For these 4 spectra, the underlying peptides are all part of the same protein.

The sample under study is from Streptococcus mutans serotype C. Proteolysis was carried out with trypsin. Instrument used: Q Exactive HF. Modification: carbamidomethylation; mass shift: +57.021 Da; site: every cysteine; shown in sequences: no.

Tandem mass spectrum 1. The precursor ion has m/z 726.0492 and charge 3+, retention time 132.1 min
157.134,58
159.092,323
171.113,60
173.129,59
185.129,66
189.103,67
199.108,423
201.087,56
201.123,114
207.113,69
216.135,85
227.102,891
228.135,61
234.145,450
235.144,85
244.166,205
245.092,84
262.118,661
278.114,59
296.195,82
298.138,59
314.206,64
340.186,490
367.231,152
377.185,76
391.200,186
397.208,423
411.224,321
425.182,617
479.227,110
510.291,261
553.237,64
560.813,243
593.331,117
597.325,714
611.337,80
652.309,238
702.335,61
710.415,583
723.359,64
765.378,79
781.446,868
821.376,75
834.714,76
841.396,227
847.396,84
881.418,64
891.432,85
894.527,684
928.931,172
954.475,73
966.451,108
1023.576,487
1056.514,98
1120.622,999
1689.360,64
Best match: FNYVQLGSFPELAISLYSK [near certain, 99%]
Fragment assignments:
157.134,58 [internal LA-CO]
159.092,323 [unknown]
171.113,60 [internal LG]
173.129,59 [internal IS-CO]
185.129,66 [internal LA]
189.103,67 [unknown]
199.108,423 [y3++]
201.087,56 [unknown]
201.123,114 [internal IS]
207.113,69 [unknown]
216.135,85 [y2-H2O]
227.102,891 [internal PE]
228.135,61 [internal VQ]
234.145,450 [y2]
235.144,85 [unknown]
244.166,205 [unknown]
245.092,84 [b2-NH3]
262.118,661 [b2]
278.114,59 [internal NY]
296.195,82 [internal ISL-H2O]
298.138,59 [unknown]
314.206,64 [internal ISL]
340.186,490 [internal PEL]
367.231,152 [unknown]
377.185,76 [internal NYV]
391.200,186 [internal YVQ]
397.208,423 [y3]
411.224,321 [internal PELA]
425.182,617 [b3]
479.227,110 [unknown]
510.291,261 [y4]
553.237,64 [unknown]
560.813,243 [y10++]
593.331,117 [unknown]
597.325,714 [y5]
611.337,80 [internal PELAIS]
652.309,238 [b5]
702.335,61 [unknown]
710.415,583 [unknown]
723.359,64 [unknown]
765.378,79 [unknown]
781.446,868 [y7]
821.376,75 [unknown]
834.714,76 [unknown]
841.396,227 [unknown]
847.396,84 [unknown]
881.418,64 [unknown]
891.432,85 [b8-H2O]
894.527,684 [y8]
928.931,172 [unknown]
954.475,73 [unknown]
966.451,108 [unknown]
1023.576,487 [y9]
1056.514,98 [b9]
1120.622,999 [y10]
1689.360,64 [unknown]

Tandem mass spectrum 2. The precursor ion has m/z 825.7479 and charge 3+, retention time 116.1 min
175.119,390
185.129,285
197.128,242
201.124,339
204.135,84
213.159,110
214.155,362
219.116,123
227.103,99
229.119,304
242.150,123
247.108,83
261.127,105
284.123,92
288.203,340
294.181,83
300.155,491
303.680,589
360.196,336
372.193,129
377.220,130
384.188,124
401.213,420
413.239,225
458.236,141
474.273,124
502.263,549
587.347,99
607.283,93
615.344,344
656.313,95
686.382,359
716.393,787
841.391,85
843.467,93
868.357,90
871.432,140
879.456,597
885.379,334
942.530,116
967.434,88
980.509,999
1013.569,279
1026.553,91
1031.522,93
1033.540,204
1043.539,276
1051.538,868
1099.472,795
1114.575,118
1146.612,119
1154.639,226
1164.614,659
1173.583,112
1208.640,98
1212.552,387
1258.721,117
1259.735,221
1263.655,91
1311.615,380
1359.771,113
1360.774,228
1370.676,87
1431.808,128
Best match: EPLMDNGQVDLVIATYTITPER [very likely, 90%]
Fragment assignments:
175.119,390 [y1]
185.129,285 [internal IA]
197.128,242 [unknown]
201.124,339 [internal DL-CO]
204.135,84 [unknown]
213.159,110 [internal LV]
214.155,362 [unknown]
219.116,123 [unknown]
227.103,99 [b2]
229.119,304 [internal DL]
242.150,123 [unknown]
247.108,83 [unknown]
261.127,105 [unknown]
284.123,92 [unknown]
288.203,340 [unknown]
294.181,83 [unknown]
300.155,491 [unknown]
303.680,589 [unknown]
360.196,336 [unknown]
372.193,129 [unknown]
377.220,130 [unknown]
384.188,124 [y3-NH3]
401.213,420 [y3]
413.239,225 [internal TITP]
458.236,141 [unknown]
474.273,124 [unknown]
502.263,549 [y4]
587.347,99 [unknown]
607.283,93 [unknown]
615.344,344 [y5]
656.313,95 [unknown]
686.382,359 [unknown]
716.393,787 [y6]
841.391,85 [unknown]
843.467,93 [unknown]
868.357,90 [b8-NH3]
871.432,140 [unknown]
879.456,597 [y7]
885.379,334 [b8]
942.530,116 [unknown]
967.434,88 [unknown]
980.509,999 [y8]
1013.569,279 [unknown]
1026.553,91 [unknown]
1031.522,93 [unknown]
1033.540,204 [y9-H2O]
1043.539,276 [unknown]
1051.538,868 [y9]
1099.472,795 [b10]
1114.575,118 [unknown]
1146.612,119 [y10-H2O]
1154.639,226 [unknown]
1164.614,659 [y10]
1173.583,112 [unknown]
1208.640,98 [unknown]
1212.552,387 [b11]
1258.721,117 [unknown]
1259.735,221 [unknown]
1263.655,91 [unknown]
1311.615,380 [b12]
1359.771,113 [y12-NH3]
1360.774,228 [unknown]
1370.676,87 [unknown]
1431.808,128 [unknown]

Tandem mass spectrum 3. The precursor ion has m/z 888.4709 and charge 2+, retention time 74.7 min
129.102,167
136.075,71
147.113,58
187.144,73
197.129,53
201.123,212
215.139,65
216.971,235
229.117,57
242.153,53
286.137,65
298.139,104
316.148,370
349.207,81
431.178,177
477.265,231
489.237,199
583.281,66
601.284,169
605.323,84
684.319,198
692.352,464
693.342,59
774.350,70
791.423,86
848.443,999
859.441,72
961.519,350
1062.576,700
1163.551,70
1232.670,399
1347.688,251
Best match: ISDLDGLTIGVSQGATTK [near certain, 99%]
Fragment assignments:
129.102,167 [y1-H2O]
136.075,71 [unknown]
147.113,58 [y1]
187.144,73 [internal LT-CO]
197.129,53 [internal LT-H2O]
201.123,212 [b2]
215.139,65 [internal LT]
216.971,235 [unknown]
229.117,57 [internal DL]
242.153,53 [unknown]
286.137,65 [internal LDG]
298.139,104 [b3-H2O]
316.148,370 [b3]
349.207,81 [y3]
431.178,177 [internal SDLD]
477.265,231 [y5]
489.237,199 [unknown]
583.281,66 [unknown]
601.284,169 [b6]
605.323,84 [y6]
684.319,198 [unknown]
692.352,464 [y7]
693.342,59 [unknown]
774.350,70 [unknown]
791.423,86 [y8]
848.443,999 [y9]
859.441,72 [unknown]
961.519,350 [y10]
1062.576,700 [y11]
1163.551,70 [unknown]
1232.670,399 [y13]
1347.688,251 [unknown]

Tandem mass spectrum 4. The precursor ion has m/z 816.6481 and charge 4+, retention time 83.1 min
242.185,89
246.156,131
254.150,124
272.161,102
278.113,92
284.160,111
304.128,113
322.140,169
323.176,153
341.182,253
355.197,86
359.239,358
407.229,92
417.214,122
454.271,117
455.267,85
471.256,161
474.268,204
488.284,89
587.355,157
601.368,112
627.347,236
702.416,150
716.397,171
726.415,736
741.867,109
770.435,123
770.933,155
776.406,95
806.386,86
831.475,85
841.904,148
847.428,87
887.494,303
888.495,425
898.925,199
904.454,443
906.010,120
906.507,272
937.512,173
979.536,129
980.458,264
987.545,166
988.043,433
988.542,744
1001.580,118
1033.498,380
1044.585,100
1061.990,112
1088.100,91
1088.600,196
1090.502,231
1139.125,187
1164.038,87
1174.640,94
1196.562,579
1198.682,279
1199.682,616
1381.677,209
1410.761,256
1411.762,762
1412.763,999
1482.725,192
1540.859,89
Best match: VGVKQDVPNFGYYNAETGKYEGMEIDIAR [near certain, 99%]
Fragment assignments:
242.185,89 [unknown]
246.156,131 [y2]
254.150,124 [unknown]
272.161,102 [unknown]
278.113,92 [unknown]
284.160,111 [unknown]
304.128,113 [unknown]
322.140,169 [unknown]
323.176,153 [unknown]
341.182,253 [unknown]
355.197,86 [b7-NH3++]
359.239,358 [y3]
407.229,92 [unknown]
417.214,122 [unknown]
454.271,117 [unknown]
455.267,85 [unknown]
471.256,161 [internal VKQD]
474.268,204 [y4]
488.284,89 [unknown]
587.355,157 [y5]
601.368,112 [unknown]
627.347,236 [b6]
702.416,150 [unknown]
716.397,171 [y6]
726.415,736 [b7]
741.867,109 [y13++]
770.435,123 [unknown]
770.933,155 [unknown]
776.406,95 [unknown]
806.386,86 [y14++]
831.475,85 [unknown]
841.904,148 [y15++]
847.428,87 [y7]
887.494,303 [unknown]
888.495,425 [unknown]
898.925,199 [y16++]
904.454,443 [y8]
906.010,120 [unknown]
906.507,272 [unknown]
937.512,173 [b9]
979.536,129 [unknown]
980.458,264 [y17++]
987.545,166 [unknown]
988.043,433 [unknown]
988.542,744 [unknown]
1001.580,118 [unknown]
1033.498,380 [y9]
1044.585,100 [unknown]
1061.990,112 [y18++]
1088.100,91 [unknown]
1088.600,196 [unknown]
1090.502,231 [y19++]
1139.125,187 [unknown]
1164.038,87 [y20++]
1174.640,94 [unknown]
1196.562,579 [y10]
1198.682,279 [unknown]
1199.682,616 [unknown]
1381.677,209 [y12]
1410.761,256 [unknown]
1411.762,762 [unknown]
1412.763,999 [unknown]
1482.725,192 [y13]
1540.859,89 [unknown]
Probably co-isolated: VATSIYGTIKPDPTLGQTIEIAR (3+, m/z 815.45): b3 272.161, y4 488.284, y5 601.368, y6 702.416, y8 887.494, y11 1198.682, y13 1410.761

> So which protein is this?
Transporter substrate-binding domain-containing protein (IGS65_001110, A0AAX1K2U7).

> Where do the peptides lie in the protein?
VGVKQDVPNFGYYNAETGKYEGMEIDIAR (47-75), EPLMDNGQVDLVIATYTITPER (96-117), ISDLDGLTIGVSQGATTK (145-162), FNYVQLGSFPELAISLYSK (176-194).

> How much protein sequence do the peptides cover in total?
Sequence coverage is 33% (88 of 270 residues).